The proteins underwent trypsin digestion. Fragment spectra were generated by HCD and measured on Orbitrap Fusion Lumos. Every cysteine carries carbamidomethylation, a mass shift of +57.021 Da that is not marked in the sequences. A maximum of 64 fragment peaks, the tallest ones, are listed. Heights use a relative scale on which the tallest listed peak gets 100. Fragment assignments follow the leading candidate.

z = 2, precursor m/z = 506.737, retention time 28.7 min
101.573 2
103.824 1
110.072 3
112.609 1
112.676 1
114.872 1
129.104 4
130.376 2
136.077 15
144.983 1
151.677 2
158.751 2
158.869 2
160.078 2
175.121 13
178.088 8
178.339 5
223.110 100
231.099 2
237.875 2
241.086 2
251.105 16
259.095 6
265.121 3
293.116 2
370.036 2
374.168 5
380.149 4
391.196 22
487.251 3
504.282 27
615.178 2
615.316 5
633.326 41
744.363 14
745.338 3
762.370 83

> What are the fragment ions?
136.077  imm Y
175.121  y1
223.110  a2
231.099  internal EE-CO
241.086  internal EE-H2O
251.105  b2
259.095  internal EE
265.121  internal YE-CO
293.116  internal YE
374.168  y3-NH3
380.149  b3
391.196  y3
487.251  y4-NH3
504.282  y4
615.316  y5-H2O
633.326  y5
744.363  y6-H2O
745.338  y6-NH3
762.370  y6

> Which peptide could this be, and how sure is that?
1. SYEEISER (confident, 99%)

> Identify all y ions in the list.
y1, y3, y4, y5 and y6.

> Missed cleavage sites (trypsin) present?
It has none.

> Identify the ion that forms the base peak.
Peak m/z 223.110 -> a2: the first 2 residues (SY), charge 1+, minus CO.